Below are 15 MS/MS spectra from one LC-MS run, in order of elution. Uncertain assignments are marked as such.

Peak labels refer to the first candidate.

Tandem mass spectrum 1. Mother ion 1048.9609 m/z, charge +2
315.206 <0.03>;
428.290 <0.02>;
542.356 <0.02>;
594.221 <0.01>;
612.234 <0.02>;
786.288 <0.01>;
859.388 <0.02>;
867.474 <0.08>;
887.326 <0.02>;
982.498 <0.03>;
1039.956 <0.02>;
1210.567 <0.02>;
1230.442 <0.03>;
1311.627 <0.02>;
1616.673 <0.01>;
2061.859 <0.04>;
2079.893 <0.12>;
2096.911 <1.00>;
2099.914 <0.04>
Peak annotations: 315.206 [y3+]; 428.290 [y4+]; 594.221 [b5-H2O+]; 612.234 [b5+]; 786.288 [b6+]; 859.388 [y15++]; 867.474 [y8+]; 887.326 [b7+]; 982.498 [y9+]; 1039.956 [precursor-H2O++]; 1210.567 [y11+]; 1230.442 [b10+]; 1311.627 [y12+]; 2096.911 [precursor+]
Best hit: TYDTMC(+71.04)TNNDPNNNLPAK (40%)

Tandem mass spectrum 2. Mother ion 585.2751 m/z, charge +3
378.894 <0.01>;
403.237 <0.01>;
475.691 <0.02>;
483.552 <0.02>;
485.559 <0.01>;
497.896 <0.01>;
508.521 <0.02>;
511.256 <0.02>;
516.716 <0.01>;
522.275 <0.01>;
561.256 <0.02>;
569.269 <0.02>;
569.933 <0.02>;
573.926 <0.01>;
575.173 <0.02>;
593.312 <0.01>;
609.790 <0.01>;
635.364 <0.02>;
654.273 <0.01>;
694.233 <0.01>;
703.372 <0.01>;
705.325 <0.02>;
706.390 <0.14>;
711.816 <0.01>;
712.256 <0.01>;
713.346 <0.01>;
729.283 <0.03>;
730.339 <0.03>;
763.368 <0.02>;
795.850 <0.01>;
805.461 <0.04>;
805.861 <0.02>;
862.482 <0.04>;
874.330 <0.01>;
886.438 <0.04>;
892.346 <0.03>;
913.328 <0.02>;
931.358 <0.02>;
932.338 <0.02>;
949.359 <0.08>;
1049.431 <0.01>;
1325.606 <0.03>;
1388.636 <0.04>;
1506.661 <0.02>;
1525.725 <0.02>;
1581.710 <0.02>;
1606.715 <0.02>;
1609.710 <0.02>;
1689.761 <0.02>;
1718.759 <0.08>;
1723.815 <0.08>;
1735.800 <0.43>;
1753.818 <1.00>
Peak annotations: 403.237 [b8++]; 522.275 [b5+]; 635.364 [b6+]; 706.390 [b7+]; 711.816 [b14++]; 712.256 [y7-NH3+]; 729.283 [y7+]; 763.368 [y15++]; 795.850 [b16-NH3++]; 805.461 [b8+]; 862.482 [b9+]; 874.330 [y8-H2O+]; 892.346 [y8+]; 931.358 [y9-H2O+]; 932.338 [y9-NH3+]; 949.359 [y9+]; 1388.636 [y14+]; 1525.725 [y15+]; 1753.818 [precursor+]
Best hit: LDHGVLAVGYGSDNGQK plus an aluminium ion in place of three protons (+23.958 Da), site not determined (90%)

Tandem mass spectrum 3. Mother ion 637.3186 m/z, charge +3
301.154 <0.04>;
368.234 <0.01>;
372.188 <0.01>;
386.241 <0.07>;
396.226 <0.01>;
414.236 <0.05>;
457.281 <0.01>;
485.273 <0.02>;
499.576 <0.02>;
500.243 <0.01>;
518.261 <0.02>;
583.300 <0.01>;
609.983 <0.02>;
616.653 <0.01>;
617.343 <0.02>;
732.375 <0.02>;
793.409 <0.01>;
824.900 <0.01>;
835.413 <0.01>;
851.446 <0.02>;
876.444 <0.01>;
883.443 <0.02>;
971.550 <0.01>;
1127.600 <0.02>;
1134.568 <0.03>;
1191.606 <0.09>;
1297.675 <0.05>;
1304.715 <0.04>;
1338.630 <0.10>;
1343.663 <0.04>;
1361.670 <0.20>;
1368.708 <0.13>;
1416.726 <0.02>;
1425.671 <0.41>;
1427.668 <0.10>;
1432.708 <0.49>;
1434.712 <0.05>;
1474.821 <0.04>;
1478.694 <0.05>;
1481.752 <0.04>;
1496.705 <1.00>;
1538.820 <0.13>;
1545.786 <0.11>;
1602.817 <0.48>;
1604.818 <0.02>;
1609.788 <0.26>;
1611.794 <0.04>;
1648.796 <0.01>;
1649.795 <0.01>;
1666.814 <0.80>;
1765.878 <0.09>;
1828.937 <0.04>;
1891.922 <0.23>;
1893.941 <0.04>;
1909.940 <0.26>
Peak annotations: 301.154 [b4+]; 386.241 [a5+]; 396.226 [b5-H2O+]; 414.236 [b5+]; 457.281 [a6+]; 485.273 [b6+]; 518.261 [y8++]; 824.900 [y15-H2O++]; 851.446 [y16-CH4SO++]; 883.443 [y16++]; 1134.568 [y9+]; 1191.606 [y10+]; 1338.630 [y11+]; 1361.670 [y12-CH4SO+]; 1425.671 [y12+]; 1432.708 [y13-CH4SO+]; 1478.694 [y13-H2O+]; 1496.705 [y13+]; 1545.786 [y14-CH4SO+]; 1602.817 [y15-CH4SO+]; 1609.788 [y14+]; 1648.796 [y15-H2O+]; 1649.795 [y15-NH3+]; 1666.814 [y15+]; 1765.878 [y16+]; 1909.940 [precursor+]
Best hit: SGVGIASM(+15.99)GVM(+31.99)RPELAMR (40%); SGVGIASM(+15.99)GVMRPELAM(+31.99)R (35%); SGVGIASMGVM(+31.99)RPELAM(+15.99)R (10%)

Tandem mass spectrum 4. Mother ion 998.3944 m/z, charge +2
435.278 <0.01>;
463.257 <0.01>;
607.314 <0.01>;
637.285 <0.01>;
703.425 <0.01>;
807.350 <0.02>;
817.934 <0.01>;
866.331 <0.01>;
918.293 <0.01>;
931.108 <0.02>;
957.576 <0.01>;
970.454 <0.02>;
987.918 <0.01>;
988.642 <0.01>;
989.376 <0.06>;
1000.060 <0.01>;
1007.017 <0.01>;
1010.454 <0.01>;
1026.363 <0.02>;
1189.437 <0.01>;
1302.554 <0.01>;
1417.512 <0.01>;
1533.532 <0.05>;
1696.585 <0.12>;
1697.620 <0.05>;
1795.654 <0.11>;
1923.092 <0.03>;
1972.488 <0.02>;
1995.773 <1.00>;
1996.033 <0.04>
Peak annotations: 463.257 [b4+]; 807.350 [b8+]; 866.331 [y7+]; 989.376 [precursor-H2O++]; 1026.363 [y8+]; 1189.437 [y9+]; 1533.532 [y13+]; 1696.585 [y14+]; 1795.654 [y15+]; 1995.773 [precursor+]
Best hit: SLVYDGGDYC(+57.02)DDEC(+71.04)SAR (35%)

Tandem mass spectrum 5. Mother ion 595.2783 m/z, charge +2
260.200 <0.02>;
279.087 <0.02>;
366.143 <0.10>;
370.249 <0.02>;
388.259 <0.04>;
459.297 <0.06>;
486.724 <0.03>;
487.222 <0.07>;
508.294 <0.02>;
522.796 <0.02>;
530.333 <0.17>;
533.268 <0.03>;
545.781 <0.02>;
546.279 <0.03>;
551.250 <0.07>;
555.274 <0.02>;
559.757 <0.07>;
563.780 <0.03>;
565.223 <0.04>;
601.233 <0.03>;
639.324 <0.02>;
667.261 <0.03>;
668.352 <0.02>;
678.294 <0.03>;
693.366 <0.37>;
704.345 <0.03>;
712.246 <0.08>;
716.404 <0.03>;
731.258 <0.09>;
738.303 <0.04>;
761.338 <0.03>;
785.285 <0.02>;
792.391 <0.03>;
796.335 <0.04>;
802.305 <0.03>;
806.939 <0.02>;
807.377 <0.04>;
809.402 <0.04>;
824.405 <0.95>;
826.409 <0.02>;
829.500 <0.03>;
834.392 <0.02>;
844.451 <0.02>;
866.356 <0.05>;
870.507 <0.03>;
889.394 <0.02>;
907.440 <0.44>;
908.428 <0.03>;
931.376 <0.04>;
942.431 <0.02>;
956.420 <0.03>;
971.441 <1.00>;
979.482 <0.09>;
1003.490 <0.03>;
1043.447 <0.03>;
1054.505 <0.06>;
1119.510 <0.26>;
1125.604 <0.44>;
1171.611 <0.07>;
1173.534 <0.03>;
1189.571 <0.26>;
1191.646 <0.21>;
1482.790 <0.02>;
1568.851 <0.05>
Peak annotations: 260.200 [y2+]; 279.087 [internal M(+15.99)M]; 370.249 [y3-H2O+]; 388.259 [y3+]; 459.297 [y4+]; 530.333 [y5+]; 551.250 [y9-NH3++]; 559.757 [y9++]; 667.261 [b6-CH4SO+]; 693.366 [y6+]; 731.258 [b6+]; 738.303 [b7-CH4SO+]; 802.305 [b7+]; 807.377 [y7-NH3+]; 824.405 [y7+]; 866.356 [b8-CH4SO+]; 907.440 [y8-CH4SO+]; 971.441 [y8+]; 1043.447 [b9+]
Best hit: AFM(+15.99)MM(+31.99)AAQIK (90%)

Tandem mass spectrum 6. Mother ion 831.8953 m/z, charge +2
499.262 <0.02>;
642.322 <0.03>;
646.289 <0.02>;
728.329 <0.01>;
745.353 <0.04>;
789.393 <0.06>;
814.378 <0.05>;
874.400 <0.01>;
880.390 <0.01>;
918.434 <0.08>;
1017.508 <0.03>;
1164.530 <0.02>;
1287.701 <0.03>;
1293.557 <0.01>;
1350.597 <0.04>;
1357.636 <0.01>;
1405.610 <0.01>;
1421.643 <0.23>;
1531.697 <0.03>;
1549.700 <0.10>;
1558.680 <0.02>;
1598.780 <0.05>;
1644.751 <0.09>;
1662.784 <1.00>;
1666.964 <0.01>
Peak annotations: 642.322 [y6+]; 646.289 [b6+]; 728.329 [b7-NH3+]; 745.353 [b7+]; 789.393 [y7+]; 874.400 [b8+]; 918.434 [y8+]; 1017.508 [y9+]; 1164.530 [y10+]; 1350.597 [y12+]; 1357.636 [y13-CH4SO+]; 1421.643 [y13+]; 1531.697 [y14-H2O+]; 1549.700 [y14+]; 1662.784 [precursor+]
Best hit: IQAGEM(+15.99)VEFNN(-17.03)GNIK (25%); IQAGEM(+15.99)VEFNNGN(-17.03)IK (25%); IQAGEM(+15.99)VEFN(-17.03)NGNIK (25%)

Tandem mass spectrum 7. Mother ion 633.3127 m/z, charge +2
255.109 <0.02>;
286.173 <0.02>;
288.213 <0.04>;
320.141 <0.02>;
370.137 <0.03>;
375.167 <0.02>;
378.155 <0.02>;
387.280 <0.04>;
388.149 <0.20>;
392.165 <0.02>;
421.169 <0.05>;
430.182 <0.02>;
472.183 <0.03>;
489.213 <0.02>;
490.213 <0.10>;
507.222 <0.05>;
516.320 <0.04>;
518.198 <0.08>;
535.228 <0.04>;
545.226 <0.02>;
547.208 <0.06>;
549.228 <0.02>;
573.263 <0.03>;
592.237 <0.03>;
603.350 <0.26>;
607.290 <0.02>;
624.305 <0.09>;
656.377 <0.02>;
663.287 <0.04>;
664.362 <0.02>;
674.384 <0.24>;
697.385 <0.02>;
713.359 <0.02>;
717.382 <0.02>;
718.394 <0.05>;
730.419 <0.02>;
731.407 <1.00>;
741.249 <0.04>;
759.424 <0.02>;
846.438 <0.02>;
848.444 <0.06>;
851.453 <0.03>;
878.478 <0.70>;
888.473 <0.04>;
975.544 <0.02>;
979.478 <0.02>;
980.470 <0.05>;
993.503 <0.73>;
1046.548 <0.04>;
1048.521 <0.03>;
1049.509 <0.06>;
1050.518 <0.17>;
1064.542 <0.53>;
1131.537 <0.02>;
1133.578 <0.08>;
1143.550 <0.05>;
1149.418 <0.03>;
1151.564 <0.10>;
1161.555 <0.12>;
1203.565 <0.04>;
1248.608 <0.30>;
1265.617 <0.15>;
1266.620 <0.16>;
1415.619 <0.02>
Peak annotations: 255.109 [b3-H2O+]; 370.137 [b4-H2O+]; 388.149 [b4+]; 516.320 [y4+]; 518.198 [b5-NH3+]; 592.237 [b6+]; 603.350 [y5+]; 624.305 [precursor-H2O++]; 656.377 [y6-H2O+]; 674.384 [y6+]; 731.407 [y7+]; 878.478 [y8+]; 993.503 [y9+]; 1064.542 [y10+]; 1133.578 [y11-H2O+]; 1151.564 [y11+]; 1265.617 [precursor+]; 1266.620 [precursor+ isotope]
Best hit: NSADFGASQ(+0.98)VLR (98%)

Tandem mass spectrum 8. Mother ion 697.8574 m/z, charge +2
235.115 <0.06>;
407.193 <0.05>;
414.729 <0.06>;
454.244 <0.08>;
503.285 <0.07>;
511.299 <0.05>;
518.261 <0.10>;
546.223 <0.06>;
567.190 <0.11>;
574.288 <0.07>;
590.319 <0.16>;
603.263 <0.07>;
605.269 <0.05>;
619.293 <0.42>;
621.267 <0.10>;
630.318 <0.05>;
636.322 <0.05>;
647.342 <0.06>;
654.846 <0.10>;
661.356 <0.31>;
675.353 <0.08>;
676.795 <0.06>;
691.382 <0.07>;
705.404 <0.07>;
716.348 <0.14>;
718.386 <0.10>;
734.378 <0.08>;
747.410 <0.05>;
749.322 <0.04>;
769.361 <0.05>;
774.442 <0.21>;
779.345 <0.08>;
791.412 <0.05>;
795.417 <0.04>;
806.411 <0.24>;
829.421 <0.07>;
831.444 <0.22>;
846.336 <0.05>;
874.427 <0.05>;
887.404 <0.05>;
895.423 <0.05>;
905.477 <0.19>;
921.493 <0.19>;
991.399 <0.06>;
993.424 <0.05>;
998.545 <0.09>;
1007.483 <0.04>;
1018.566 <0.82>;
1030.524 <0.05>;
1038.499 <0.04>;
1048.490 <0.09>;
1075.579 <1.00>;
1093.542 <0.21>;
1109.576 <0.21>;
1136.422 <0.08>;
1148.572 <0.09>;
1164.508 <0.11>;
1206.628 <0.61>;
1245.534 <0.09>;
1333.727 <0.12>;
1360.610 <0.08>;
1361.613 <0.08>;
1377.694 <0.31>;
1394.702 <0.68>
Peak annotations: 503.285 [y4+]; 590.319 [y5+]; 603.263 [b6-H2O+]; 621.267 [b6+]; 661.356 [y6+]; 716.348 [b7-H2O+]; 774.442 [y7+]; 874.427 [b9-H2O+]; 1018.566 [y9+]; 1075.579 [y10+]; 1206.628 [y11+]; 1394.702 [precursor+]
Best hit: STMGPFIASQ(+0.98)QVK (50%); STMGPFIASQQ(+0.98)VK (45%)

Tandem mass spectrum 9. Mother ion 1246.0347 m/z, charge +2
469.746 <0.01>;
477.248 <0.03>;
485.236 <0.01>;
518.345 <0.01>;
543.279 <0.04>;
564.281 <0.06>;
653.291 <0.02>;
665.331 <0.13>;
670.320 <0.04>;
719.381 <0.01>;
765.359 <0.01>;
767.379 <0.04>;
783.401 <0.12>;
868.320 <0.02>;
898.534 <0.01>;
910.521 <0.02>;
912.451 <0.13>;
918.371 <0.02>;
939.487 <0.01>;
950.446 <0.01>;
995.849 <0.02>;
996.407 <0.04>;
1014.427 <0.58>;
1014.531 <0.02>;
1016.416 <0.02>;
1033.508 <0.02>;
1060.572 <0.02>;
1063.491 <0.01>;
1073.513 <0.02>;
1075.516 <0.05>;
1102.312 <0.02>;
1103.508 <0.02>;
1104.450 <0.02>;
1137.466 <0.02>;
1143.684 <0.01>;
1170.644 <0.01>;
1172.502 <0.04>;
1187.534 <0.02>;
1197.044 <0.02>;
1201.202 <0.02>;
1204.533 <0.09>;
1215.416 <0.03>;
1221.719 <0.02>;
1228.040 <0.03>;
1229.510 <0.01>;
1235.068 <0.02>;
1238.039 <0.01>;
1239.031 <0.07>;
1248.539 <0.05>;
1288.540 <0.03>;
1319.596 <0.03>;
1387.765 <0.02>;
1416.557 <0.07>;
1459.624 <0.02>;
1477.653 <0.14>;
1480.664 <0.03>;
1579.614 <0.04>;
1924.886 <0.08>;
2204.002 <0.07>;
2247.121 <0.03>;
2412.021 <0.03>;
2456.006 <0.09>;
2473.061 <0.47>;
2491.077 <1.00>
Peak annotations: 477.248 [y4+]; 485.236 [b4+]; 564.281 [y5+]; 653.291 [b6-NH3+]; 665.331 [y6+]; 670.320 [b6+]; 783.401 [b7+]; 912.451 [b8+]; 996.407 [y9-H2O+]; 1014.427 [y9+]; 1075.516 [b9+]; 1172.502 [y11+]; 1187.534 [b10-NH3+]; 1204.533 [b10+]; 1319.596 [b11+]; 1416.557 [y13+]; 1459.624 [b13-H2O+]; 1477.653 [b13+]; 1579.614 [y14+]; 2491.077 [precursor+]
Best hit: QLQDGQIEYEDGTPC(+47.98)TTSQMAK (85%)

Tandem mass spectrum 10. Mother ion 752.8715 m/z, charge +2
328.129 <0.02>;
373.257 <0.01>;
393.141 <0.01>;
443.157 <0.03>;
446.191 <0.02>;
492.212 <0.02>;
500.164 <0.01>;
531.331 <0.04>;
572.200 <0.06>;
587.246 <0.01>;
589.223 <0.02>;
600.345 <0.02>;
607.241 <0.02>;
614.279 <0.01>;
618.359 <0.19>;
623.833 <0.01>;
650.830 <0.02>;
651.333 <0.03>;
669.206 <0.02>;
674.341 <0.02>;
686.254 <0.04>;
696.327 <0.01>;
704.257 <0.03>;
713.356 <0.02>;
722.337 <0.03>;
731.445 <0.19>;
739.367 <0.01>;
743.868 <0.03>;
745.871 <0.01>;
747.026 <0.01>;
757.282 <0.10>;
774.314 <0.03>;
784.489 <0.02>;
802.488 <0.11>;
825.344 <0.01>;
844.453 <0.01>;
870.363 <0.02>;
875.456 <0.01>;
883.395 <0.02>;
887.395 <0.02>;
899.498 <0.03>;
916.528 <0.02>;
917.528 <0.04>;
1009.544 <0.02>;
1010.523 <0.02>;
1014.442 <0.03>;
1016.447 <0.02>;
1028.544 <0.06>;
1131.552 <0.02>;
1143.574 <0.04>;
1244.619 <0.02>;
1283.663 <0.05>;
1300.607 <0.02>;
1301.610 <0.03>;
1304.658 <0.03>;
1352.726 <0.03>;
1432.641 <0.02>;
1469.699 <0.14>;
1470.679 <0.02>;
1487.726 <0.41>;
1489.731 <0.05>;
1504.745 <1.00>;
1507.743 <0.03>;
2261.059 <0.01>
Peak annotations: 373.257 [y3+]; 531.331 [y5+]; 589.223 [b6+]; 600.345 [y6-H2O+]; 618.359 [y6+]; 650.830 [y13++]; 686.254 [b7-NH3+]; 731.445 [y7+]; 743.868 [precursor-H2O++]; 757.282 [b8-NH3+]; 774.314 [b8+]; 802.488 [y8+]; 870.363 [b9-NH3+]; 887.395 [b9+]; 899.498 [y9-NH3+]; 916.528 [y9+]; 1028.544 [y10-NH3+]; 1143.574 [y11-NH3+]; 1504.745 [precursor+]
Best hit: GFGT(-18.01)DENALSSAVVR (70%); GFGTD(-18.01)ENALSSAVVR (10%)

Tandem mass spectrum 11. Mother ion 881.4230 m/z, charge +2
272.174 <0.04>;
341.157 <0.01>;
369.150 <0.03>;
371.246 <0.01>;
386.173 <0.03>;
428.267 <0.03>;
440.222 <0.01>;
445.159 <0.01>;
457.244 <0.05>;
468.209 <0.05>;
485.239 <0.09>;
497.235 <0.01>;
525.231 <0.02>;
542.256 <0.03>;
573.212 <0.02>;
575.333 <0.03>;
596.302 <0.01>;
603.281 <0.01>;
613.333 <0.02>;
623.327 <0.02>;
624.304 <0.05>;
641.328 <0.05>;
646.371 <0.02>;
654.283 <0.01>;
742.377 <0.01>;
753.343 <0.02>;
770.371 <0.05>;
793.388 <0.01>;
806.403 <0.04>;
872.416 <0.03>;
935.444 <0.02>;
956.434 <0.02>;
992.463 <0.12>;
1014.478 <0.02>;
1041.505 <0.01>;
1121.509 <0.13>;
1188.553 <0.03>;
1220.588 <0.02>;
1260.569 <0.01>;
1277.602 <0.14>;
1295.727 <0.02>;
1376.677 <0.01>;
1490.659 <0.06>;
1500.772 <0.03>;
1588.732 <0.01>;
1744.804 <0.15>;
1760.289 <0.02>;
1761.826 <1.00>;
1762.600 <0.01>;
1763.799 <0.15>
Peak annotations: 272.174 [y2+]; 371.246 [y3+]; 386.173 [b4+]; 428.267 [y4+]; 457.244 [a5+]; 468.209 [b5-NH3+]; 485.239 [b5+]; 525.231 [b6-NH3+]; 542.256 [b6+]; 575.333 [y5+]; 613.333 [a7+]; 623.327 [b7-H2O+]; 624.304 [b7-NH3+]; 641.328 [b7+]; 646.371 [y6+]; 742.377 [a8+]; 753.343 [b8-NH3+]; 770.371 [b8+]; 806.403 [y7+]; 872.416 [precursor-H2O++]; 935.444 [y8+]; 956.434 [b10+]; 992.463 [y9+]; 1121.509 [y10+]; 1220.588 [y11+]; 1260.569 [y12-NH3+]; 1277.602 [y12+]; 1376.677 [y13+]; 1490.659 [b15+]; 1588.732 [y15-NH3+]; 1761.826 [precursor+]
Best hit: GVN(+0.98)NVGVEGEC(+57.02)AFGVPR (75%); GVNN(+0.98)VGVEGEC(+57.02)AFGVPR (20%)

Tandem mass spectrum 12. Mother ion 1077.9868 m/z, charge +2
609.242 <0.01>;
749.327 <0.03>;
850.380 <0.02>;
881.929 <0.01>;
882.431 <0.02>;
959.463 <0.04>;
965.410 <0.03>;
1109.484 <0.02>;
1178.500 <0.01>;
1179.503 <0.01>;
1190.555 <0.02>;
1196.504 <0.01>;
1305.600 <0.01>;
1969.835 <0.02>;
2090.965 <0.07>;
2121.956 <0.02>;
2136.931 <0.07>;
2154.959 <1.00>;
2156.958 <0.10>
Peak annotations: 609.242 [b5+]; 749.327 [y6+]; 850.380 [b7+]; 959.463 [y8+]; 965.410 [b8+]; 1178.500 [b11-H2O+]; 1179.503 [b11-H2O+ isotope]; 1190.555 [y11+]; 1196.504 [b11+]; 1305.600 [y12+]; 1969.835 [y17+]; 2154.959 [precursor+]
Best hit: ANM(+15.99)LM(+31.99)QLDGSSPIC(+57.02)EDIGR (40%)

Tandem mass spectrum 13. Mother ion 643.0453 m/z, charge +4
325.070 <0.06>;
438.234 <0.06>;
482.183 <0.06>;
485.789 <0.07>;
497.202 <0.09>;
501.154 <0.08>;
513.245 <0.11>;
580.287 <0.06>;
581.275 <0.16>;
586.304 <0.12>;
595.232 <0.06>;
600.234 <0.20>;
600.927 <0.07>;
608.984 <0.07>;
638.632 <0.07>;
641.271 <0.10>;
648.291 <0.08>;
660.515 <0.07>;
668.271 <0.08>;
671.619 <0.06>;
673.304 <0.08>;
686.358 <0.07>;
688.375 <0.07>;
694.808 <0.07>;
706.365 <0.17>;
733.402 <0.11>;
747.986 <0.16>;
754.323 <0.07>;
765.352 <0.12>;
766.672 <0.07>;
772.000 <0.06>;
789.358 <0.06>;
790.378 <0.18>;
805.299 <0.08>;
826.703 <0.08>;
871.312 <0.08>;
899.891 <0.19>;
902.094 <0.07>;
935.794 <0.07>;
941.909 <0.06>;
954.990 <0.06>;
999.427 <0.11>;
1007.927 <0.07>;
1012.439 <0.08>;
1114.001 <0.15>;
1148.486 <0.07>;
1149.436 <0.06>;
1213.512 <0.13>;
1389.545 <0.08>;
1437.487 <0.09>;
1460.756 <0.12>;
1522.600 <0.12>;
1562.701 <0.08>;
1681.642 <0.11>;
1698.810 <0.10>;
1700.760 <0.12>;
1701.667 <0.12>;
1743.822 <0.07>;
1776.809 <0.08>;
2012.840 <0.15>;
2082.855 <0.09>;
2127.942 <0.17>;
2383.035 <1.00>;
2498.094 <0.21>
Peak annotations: 581.275 [y10-H2O++]; 600.927 [y16+++]; 733.402 [y6+]; 772.000 [y21+++]; 941.909 [y17-NH3++]; 999.427 [y18-NH3++]; 1007.927 [y18++]; 1148.486 [y21-H2O++]; 1562.701 [y14+]; 1701.667 [y15+]; 2127.942 [y19+]; 2498.094 [y23+]
Best hit: AIAADIDVVDGPNDEGEMFERPGK with an aluminium ion in place of three protons (+23.958 Da); the site is not settled (40%)

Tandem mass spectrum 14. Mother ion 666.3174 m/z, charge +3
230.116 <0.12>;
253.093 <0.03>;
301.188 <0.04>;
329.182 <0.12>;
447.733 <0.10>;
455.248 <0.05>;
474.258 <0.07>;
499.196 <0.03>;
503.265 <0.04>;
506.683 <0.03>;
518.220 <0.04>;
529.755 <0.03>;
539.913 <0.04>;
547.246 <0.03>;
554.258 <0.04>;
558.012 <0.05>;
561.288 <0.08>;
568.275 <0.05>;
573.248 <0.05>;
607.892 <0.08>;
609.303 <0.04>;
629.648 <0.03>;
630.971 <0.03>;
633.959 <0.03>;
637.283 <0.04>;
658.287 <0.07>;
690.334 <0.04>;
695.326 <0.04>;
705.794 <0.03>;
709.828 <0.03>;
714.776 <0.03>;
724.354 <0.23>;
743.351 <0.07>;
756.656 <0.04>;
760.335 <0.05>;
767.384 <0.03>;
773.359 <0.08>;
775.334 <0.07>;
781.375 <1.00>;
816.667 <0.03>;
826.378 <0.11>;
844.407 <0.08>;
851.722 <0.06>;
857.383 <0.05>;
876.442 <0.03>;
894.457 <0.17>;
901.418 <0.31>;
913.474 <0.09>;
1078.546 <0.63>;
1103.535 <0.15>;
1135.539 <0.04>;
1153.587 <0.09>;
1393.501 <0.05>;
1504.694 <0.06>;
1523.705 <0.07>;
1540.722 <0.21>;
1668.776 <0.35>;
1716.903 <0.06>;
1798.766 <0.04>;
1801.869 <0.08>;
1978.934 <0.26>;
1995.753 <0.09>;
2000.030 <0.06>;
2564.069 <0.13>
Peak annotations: 230.116 [b3+]; 301.188 [a4+]; 329.182 [b4+]; 447.733 [y8++]; 474.258 [y4+]; 561.288 [y5+]; 568.275 [y10-H2O++]; 724.354 [y6+]; 781.375 [y7+]; 826.378 [b9-H2O+]; 844.407 [b9+]; 876.442 [y8-H2O+]; 894.457 [y8+]; 901.418 [b10+]; 1135.539 [y10-H2O+]; 1523.705 [b15+]; 1540.722 [y14+]; 1668.776 [y15+]
Best hit: SAAVQGSGWGW(+15.99)LGYSPETK (90%)

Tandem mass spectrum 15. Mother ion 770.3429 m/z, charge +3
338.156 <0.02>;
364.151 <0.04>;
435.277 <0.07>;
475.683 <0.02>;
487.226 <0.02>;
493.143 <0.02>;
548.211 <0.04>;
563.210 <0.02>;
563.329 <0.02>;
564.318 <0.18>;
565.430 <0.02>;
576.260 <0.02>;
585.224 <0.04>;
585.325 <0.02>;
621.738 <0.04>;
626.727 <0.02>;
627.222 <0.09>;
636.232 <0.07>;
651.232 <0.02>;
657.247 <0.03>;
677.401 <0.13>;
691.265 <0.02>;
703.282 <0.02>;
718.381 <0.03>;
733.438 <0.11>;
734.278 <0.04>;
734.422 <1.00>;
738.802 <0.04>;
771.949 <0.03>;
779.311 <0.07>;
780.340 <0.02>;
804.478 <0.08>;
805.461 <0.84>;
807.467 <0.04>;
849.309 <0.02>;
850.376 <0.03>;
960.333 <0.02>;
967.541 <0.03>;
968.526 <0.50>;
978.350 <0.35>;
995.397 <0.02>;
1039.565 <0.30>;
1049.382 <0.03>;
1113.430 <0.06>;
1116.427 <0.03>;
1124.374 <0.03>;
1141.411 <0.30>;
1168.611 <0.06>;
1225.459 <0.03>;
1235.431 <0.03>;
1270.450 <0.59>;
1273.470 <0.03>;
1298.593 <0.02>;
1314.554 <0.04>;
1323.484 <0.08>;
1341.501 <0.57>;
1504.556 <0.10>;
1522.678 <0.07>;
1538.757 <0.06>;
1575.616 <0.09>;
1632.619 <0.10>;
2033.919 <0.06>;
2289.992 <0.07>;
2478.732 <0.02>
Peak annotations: 364.151 [internal YEA]; 435.277 [y3+]; 564.318 [y4+]; 626.727 [b10-H2O++]; 627.222 [b10-NH3++]; 677.401 [y5+]; 734.278 [b6+]; 734.422 [y6+]; 805.461 [y7+]; 849.309 [b7+]; 960.333 [b8-H2O+]; 968.526 [y8+]; 978.350 [b8+]; 1039.565 [y9+]; 1124.374 [b9-NH3+]; 1141.411 [b9+]; 1168.611 [y10+]; 1270.450 [b10+]; 1323.484 [b11-H2O+]; 1341.501 [b11+]; 1504.556 [b12+]; 1575.616 [b13+]; 1632.619 [b14+]; 2033.919 [y17+]
Best hit: DC(+57.02)SEKNDEYEAYAGLQ(+0.98)LFR (98%)

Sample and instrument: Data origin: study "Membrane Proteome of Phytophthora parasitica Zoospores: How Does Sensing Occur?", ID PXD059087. Organism of origin: Phytophthora nicotianae. The study asks which membrane proteins of Phytophthora parasitica zoospores could mediate environmental sensing, and whether they are polarized between flagella and cell body. Flagella and cell bodies were separated by vortexing, enriched for membrane proteins, gel-fractionated into bands and analysed by label-free LC-MS/MS in four biological replicates per fraction. Digestion: trypsin. Spectra were acquired on timsTOF Pro.